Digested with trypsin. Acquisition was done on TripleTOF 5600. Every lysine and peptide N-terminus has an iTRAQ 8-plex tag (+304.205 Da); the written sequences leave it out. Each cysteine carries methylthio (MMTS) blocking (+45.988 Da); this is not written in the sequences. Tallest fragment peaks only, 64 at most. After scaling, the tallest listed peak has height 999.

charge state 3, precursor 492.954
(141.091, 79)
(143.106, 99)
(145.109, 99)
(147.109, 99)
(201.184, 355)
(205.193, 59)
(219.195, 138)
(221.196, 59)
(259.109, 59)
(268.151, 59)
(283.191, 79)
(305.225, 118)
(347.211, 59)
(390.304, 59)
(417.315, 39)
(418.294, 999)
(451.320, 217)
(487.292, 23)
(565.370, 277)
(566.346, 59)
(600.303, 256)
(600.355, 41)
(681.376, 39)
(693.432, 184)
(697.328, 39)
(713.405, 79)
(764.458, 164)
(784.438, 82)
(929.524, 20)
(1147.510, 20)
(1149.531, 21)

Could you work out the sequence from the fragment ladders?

Precursor: m/z 492.954; charge: 3+; neutral mass: 1475.840 Da.

y series, reading in from the C-terminus, initial value water plus a proton (19.018):
y1 451.320: +432.302 = K(+304.21)
y2 600.303: +148.983 = C(+45.99)
y3 713.405: +113.102 = L/I
y4 784.438: +71.033 = A
Subtract the last y ion from the whole peptide (MH+): 692.41 = a gap that this step does not resolve

b series | from N-terminus | start H+ (1.007):
b1 418.294: +417.287 = L/I with the terminal +304.21
b2 565.370: +147.076 = F
b3 693.432: +128.062 = Q
b4 764.458: +71.026 = A
Delta (MH+ - H2O - last b): 694.38 = a gap that this step does not resolve

The peptide matched here is IFQALCK; its mass is calculated as 1475.845 Da. Telling L from I takes more than these masses.

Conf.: 99%
Explained peaks: [(390.304, "a1"), (418.294, "b1"), (451.320, "y1"), (565.370, "b2"), (600.303, "y2"), (693.432, "b3"), (713.405, "y3"), (764.458, "b4"), (784.438, "y4")]